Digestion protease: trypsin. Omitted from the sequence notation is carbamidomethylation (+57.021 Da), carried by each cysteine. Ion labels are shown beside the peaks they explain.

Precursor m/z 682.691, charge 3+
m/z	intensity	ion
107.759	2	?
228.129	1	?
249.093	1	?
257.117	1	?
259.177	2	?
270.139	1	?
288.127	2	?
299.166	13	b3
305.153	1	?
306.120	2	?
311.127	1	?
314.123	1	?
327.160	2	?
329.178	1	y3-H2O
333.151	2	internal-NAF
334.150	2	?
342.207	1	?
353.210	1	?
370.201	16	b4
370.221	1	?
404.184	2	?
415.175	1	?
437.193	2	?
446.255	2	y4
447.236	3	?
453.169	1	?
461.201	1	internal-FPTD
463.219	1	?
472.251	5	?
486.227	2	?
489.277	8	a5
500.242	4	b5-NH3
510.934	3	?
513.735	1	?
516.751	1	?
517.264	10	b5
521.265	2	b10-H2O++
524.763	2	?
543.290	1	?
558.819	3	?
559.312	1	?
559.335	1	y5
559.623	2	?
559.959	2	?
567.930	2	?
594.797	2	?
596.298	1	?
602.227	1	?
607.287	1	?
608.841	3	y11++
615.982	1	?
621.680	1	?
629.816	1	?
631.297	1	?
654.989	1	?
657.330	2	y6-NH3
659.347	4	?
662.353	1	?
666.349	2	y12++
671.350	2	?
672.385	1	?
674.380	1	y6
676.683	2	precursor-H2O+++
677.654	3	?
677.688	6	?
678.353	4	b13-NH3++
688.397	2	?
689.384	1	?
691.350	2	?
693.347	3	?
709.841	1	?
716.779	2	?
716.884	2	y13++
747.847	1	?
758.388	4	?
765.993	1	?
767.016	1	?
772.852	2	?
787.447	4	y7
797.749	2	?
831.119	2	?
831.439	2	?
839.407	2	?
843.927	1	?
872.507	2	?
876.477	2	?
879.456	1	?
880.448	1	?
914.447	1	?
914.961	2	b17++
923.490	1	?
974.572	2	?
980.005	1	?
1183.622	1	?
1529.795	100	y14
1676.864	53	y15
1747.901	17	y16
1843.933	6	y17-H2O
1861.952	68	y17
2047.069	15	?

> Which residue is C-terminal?
K, lysine.

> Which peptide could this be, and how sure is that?
- AINAFPTDTKAELDLVEAK | firm

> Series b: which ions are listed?
b3, b4, b5 and b17.

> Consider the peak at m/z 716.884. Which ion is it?
m/z 716.884 is due to y13++, that is, the last 13 residues (TDTKAELDLVEAK), charge 2+.